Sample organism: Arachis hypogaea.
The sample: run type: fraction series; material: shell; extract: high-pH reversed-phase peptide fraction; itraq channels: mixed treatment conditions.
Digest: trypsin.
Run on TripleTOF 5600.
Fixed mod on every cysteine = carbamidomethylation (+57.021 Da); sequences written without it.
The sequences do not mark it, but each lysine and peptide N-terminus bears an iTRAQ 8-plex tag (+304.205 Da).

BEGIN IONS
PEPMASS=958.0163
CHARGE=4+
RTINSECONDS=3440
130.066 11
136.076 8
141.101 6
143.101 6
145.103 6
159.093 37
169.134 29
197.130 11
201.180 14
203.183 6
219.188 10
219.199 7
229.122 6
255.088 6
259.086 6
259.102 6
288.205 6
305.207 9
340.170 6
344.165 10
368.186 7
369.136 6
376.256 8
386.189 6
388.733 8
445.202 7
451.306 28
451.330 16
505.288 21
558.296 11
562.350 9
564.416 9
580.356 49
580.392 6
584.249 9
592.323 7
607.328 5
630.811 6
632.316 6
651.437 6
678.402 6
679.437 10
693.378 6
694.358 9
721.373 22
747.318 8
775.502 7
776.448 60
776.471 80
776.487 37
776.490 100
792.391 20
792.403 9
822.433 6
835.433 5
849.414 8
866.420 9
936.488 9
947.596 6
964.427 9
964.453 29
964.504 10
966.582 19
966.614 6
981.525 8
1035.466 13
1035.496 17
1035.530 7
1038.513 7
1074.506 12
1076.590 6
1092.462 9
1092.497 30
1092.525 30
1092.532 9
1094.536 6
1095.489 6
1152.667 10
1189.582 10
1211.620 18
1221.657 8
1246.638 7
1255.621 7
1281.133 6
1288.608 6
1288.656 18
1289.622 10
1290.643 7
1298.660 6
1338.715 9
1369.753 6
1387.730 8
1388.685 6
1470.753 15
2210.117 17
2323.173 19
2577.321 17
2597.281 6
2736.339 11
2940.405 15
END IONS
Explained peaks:
580.356 y2
679.437 y3
776.487 y4
1221.657 y19^2+
376.256 b1
505.288 b2
592.323 b3
721.373 b4
792.403 b5
849.414 b6
964.453 b7
1035.496 b8
1092.525 b9
1189.582 b10
1288.656 b11
2210.117 b19
2323.173 b20
1211.620 b21^2+
1298.660 b23^2+
2940.405 b26
1470.753 b26^2+
562.350 y2-18
1074.506 b9-18
1246.638 b22-17^2+
693.378 a4
159.093 imm(W)
Best candidate: AESEAGDAGPVVTEVDIQHIVSSWTGIPVEK
Certainty: 99%
Modified residues: only the fixed ones | Elemental formula: C155[13C]14H270N42[15N]2O56 | Theoretical neutral mass: 3828.0043 Da | Error: +8.3 ppm | Matched intensity: 34% | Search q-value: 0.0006